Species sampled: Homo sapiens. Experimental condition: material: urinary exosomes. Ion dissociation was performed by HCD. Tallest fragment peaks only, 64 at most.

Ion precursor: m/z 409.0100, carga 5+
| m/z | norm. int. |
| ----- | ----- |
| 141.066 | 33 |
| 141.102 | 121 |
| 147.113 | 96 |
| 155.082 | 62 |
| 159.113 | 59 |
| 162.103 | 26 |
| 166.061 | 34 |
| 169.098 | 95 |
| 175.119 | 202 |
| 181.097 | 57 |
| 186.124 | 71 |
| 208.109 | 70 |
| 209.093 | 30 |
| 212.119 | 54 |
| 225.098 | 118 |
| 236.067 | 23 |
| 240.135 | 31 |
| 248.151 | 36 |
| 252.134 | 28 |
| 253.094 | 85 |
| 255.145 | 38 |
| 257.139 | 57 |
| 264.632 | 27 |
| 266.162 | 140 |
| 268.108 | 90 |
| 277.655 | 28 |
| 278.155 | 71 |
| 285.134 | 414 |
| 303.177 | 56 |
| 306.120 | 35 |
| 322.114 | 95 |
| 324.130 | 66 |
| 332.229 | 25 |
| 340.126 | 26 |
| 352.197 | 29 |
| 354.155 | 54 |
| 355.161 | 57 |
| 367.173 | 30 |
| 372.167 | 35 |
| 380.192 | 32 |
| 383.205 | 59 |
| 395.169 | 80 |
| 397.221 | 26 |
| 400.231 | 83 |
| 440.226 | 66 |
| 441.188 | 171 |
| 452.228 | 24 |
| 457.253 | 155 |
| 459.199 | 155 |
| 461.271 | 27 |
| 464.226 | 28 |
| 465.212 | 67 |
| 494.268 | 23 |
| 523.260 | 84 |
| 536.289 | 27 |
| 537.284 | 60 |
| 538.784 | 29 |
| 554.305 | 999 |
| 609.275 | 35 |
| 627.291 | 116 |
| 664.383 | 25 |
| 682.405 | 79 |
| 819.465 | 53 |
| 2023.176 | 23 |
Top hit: FHSSPALQPAADHKPGPGAR
Match probability: 90%
Next best: -
Precursor mass error: -7.5 ppm
Intensity explained: 72%
What each peak is: 141.102 internal PA-CO; 155.082 internal PG; 169.098 internal PA; 175.119 y1; 225.098 internal HS; 240.135 internal PAA; 252.134 internal PGP; 253.094 internal DH; 257.139 a2; 266.162 internal HK; 277.655 y6^2+; 285.134 b2; 303.177 y3; 324.130 internal ADH; 354.155 b3-H2O; 355.161 internal PAAD; 372.167 b3; 380.192 internal PGPGA; 383.205 y4-NH3; 395.169 internal AADH; 400.231 y4; 440.226 y5-NH3; 441.188 b4-H2O; 452.228 internal ADHK; 457.253 y5; 459.199 b4; 538.784 y11^2+; 554.305 y6; 609.275 b6-H2O; 627.291 b6; 682.405 y7; 819.465 y8